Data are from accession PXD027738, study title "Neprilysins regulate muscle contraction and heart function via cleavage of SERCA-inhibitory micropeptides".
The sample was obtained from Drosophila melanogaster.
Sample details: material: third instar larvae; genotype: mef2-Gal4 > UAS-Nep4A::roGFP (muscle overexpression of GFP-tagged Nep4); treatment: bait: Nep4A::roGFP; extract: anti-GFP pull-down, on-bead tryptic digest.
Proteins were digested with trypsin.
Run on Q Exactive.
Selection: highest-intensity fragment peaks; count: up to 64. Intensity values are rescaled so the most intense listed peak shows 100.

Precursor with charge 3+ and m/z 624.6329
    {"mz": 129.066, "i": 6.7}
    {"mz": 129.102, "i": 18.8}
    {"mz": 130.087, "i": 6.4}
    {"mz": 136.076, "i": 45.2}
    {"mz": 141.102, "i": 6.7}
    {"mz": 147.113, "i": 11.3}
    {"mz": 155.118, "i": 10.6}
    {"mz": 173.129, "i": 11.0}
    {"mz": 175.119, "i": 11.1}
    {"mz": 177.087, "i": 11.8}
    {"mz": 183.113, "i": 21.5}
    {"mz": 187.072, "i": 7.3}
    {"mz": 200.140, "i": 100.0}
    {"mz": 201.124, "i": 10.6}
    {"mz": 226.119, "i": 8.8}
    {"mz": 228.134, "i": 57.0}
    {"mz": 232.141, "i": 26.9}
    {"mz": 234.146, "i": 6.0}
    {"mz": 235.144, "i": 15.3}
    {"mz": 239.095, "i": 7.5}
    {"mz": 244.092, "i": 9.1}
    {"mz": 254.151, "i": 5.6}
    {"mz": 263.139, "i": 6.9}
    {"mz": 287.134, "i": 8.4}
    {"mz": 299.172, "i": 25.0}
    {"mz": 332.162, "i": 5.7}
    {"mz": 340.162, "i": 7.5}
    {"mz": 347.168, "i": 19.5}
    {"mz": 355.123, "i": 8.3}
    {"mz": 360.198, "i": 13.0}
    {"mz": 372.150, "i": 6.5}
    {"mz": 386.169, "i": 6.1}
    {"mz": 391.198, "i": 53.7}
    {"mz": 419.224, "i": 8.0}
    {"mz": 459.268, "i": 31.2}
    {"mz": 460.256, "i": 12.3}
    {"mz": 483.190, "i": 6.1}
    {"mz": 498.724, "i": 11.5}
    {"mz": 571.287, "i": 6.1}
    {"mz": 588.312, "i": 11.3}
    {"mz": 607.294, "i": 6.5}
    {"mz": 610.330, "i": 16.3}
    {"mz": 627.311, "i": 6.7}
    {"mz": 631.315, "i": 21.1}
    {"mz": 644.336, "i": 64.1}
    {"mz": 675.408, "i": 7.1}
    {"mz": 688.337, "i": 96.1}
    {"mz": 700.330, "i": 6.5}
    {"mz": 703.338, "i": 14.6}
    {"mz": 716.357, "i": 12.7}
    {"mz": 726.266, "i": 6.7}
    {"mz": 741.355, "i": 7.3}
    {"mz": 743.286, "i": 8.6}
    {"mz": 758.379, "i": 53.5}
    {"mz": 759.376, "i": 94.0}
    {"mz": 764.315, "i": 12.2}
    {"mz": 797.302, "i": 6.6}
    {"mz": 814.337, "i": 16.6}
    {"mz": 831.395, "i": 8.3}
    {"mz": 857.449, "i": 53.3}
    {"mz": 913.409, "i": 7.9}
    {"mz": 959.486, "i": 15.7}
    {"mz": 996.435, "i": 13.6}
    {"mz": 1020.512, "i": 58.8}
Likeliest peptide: ADAQNGGEAVTVAGGDVGGAR
Estimated probability: 99%
Calculated mass: 1870.8769 Da | Share of listed intensity explained: 34% | Bonds covered: 11 of 20 | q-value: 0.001 | Protein: LD30155p (lost, Q9VN21)
Peak assignments: y1 at 175.12, b2 at 187.07, internal-VAG at 228.13, internal-GGE at 244.09, y4 at 360.20, b4 at 386.17, y5 at 459.27, b5-17 at 483.19, y7 at 631.32, y8 at 688.34, b8-17 at 726.27, y9-18 at 741.36, b8 at 743.29, y9 at 759.38, b9-17 at 797.30, b9 at 814.34, b10 at 913.41, y11 at 959.49, b11-18 at 996.44